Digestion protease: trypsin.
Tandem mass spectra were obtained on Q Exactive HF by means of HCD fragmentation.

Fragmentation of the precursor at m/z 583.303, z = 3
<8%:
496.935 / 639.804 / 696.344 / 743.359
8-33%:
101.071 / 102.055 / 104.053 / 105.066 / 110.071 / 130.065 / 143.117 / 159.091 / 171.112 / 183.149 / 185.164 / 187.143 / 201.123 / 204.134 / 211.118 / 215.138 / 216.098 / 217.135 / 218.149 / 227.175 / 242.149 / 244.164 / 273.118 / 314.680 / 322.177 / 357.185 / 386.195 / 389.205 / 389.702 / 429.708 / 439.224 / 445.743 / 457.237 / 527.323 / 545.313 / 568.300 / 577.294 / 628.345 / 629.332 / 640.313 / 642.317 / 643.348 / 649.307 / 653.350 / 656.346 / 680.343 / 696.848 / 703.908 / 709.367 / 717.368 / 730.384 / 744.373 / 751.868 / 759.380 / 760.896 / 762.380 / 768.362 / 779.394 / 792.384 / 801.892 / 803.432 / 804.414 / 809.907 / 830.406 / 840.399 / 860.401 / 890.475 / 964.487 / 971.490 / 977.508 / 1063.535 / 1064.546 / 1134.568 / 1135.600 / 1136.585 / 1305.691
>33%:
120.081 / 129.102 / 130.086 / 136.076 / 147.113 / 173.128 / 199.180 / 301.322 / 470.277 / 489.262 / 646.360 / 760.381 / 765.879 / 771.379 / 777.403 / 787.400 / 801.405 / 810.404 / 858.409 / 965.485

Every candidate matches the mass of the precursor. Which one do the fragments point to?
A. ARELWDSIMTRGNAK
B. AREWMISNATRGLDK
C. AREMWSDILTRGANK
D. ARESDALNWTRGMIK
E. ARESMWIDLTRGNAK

A
In terms of matched b and y ions, the counts are 21 for A, 4 for B, 7 for C, 4 for D and 8 for E.

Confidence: 99%
Ion assignments:
- 102.06: immonium E
- 104.05: immonium M
- 129.10: y1-H2O
- 130.09: y1-NH3
- 147.11: y1
- 159.09: immonium W
- 201.12: y2-NH3
- 211.12: b2-NH3
- 218.15: y2
- 314.68: y6-H2O 2+
- 357.19: b3
- 386.20: b6 2+
- 389.21: y7 2+
- 429.71: b7 2+
- 445.74: y8 2+
- 470.28: b4
- 489.26: y9 2+
- 545.31: y5
- 577.29: precursor-H2O 3+
- 628.35: y6-H2O
- 629.33: y6-NH3
- 646.36: y6
- 656.35: b5
- 680.34: b11 2+
- 751.87: y13-H2O 2+
- 759.38: y7-H2O
- 760.38: y7-NH3
- 765.88: b13 2+
- 771.38: b6
- 777.40: y7
- 792.38: b14-H2O 2+
- 801.41: b14 2+
- 830.41: y14-NH3 2+
- 840.40: b7-H2O
- 858.41: b7
- 890.48: y8
- 971.49: b8
- 977.51: y9